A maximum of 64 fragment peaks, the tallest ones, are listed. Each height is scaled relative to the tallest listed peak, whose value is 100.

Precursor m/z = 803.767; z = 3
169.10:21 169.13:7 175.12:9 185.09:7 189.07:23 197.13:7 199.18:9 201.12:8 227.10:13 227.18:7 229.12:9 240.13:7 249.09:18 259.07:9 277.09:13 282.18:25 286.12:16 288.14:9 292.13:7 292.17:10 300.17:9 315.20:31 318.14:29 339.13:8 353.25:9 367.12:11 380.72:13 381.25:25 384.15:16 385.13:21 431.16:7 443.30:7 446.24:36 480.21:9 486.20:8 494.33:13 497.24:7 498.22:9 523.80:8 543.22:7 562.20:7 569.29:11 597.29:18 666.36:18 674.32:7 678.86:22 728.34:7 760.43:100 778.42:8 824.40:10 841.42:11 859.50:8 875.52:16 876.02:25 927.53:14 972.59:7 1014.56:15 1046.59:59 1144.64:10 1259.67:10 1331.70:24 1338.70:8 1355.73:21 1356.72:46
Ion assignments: y3 315.20, y4 443.30, y7 760.43, y7^2 380.72, y8 859.50, y9 972.59, y11 1144.64, y12 1259.67, y13 1356.72, y13^2 678.86, b2 189.07, b3 288.14, b8 728.34, b9 841.42, y2-NH3 201.12, y13-H2O 1338.70, b6-NH3 543.22, b9-NH3 824.40, internal-PAI 282.18, internal-PGY 318.14, internal-PAIV 381.25, internal-PN[Deamidated]GD 385.13, internal-PGYK 446.24, internal-PAIVL 494.33, internal-PN[Deamidated]GDL 498.22, internal-PN[Deamidated]GDLV 597.29
Possible identities:
* MGVNGTPAIVLPN[Deamidated]GDLVPGYKPAK (confident, 98%)
Formula: C109H177N27O32S | Theoretical neutral mass: 2408.2774 Da | Matched intensity: 51% | Bonds covered: 12 of 23 | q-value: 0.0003 | Species: Aliivibrio salmonicida | Order not shown by the fragments: M1-G2, N4-A8, V10-L11, G14-D15, P18-Y20, P22-K24

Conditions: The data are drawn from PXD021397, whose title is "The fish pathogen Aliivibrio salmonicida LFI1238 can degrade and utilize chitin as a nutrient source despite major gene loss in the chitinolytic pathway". This sample is of Aliivibrio salmonicida LFI1238 origin. Recorded for this sample: strain: LFI1238; medium: minimal medium with 1% beta-chitin as sole carbon source; time: mid-exponential phase. The proteins were cleaved with trypsin. Spectra from Q Exactive, fragmentation method HCD.